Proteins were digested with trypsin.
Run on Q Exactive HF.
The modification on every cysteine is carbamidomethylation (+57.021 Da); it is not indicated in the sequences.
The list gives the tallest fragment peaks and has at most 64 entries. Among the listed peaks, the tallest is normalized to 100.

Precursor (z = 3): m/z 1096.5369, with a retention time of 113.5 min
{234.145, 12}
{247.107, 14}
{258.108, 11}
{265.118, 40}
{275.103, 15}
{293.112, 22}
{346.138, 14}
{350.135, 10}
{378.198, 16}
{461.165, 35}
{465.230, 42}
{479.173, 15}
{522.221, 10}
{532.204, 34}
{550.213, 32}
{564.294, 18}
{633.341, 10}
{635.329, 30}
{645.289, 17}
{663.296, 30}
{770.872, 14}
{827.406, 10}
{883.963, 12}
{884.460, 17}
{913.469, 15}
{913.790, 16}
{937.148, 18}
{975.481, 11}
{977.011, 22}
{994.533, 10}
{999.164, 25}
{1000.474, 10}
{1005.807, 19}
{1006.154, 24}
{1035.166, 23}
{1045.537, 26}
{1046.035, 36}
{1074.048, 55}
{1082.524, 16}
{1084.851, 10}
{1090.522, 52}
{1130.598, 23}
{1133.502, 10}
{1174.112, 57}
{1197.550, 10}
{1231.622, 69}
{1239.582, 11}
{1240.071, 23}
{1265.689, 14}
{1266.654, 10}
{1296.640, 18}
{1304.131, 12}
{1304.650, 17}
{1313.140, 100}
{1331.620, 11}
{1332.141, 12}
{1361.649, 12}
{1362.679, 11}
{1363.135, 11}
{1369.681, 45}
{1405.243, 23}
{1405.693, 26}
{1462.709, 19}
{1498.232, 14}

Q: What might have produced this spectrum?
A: EYADALYDSLGHSVLICDRDVFIAVSGSSK
Match probability: 0.99

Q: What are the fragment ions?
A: {"234.145": "y2", "378.198": "y4", "465.230": "y5", "564.294": "y6", "635.329": "y7", "1265.689": "y12", "633.341": "y12 2+", "770.872": "y14 2+", "827.406": "y15 2+", "883.963": "y16 2+", "977.011": "y18 2+", "1045.537": "y19 2+", "1074.048": "y20 2+", "1130.598": "y21 2+", "1174.112": "y22 2+", "1231.622": "y23 2+", "1313.140": "y24 2+", "1369.681": "y25 2+", "1462.709": "y27 2+", "975.481": "y27 3+", "1498.232": "y28 2+", "999.164": "y28 3+", "293.112": "b2", "479.173": "b4", "550.213": "b5", "663.296": "b6", "1362.679": "b24 2+", "1304.131": "y24-H2O 2+", "1304.650": "y24-NH3 2+", "275.103": "b2-H2O", "346.138": "b3-H2O", "461.165": "b4-H2O", "532.204": "b5-H2O", "645.289": "b6-H2O", "265.118": "a2", "522.221": "a5", "1090.522": "precursor-H2O 3+", "258.108": "int ADA", "350.135": "int YAD", "884.460": "y16 2+ 13C", "1046.035": "y19 2+ 13C"}